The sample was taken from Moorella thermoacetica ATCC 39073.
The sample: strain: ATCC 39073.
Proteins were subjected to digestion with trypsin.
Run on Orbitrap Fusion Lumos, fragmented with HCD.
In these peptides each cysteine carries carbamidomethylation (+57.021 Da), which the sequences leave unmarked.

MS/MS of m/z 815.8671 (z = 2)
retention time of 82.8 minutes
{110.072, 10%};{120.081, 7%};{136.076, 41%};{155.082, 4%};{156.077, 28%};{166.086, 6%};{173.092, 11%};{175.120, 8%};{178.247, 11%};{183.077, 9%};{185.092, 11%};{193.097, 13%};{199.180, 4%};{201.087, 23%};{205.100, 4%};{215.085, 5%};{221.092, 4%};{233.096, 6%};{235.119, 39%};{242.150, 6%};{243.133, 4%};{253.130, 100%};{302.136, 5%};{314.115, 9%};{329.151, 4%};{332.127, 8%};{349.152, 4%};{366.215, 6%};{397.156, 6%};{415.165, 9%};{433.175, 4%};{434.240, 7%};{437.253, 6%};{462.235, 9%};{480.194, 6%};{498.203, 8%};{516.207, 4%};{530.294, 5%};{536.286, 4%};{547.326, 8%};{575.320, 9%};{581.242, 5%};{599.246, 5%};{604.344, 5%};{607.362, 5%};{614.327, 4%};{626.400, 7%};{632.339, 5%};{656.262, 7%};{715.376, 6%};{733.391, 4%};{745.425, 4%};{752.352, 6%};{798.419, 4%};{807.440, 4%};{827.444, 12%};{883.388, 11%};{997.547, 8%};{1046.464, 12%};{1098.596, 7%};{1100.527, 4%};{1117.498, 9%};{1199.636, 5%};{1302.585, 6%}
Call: IIGDHTDMYAQGYF
Confidence: fairly confident, 85%
Other candidates: something unlisted - doubtful, 15%
Chemical formula: C74H103N17O23S | Error: +3.9 ppm | Bonds covered: 7 of 13 | Cleavage: one end was not made by the enzyme
Fragment ions:
- 166.09: y1
- 329.15: y2
- 536.29: b5
- 752.35: b7
- 883.39: b8
- 1046.46: b9
- 1117.50: b10
- 1302.59: b12
- 199.18: a2
- 110.07: Imm-H
- 120.08: Imm-F
- 136.08: Imm-Y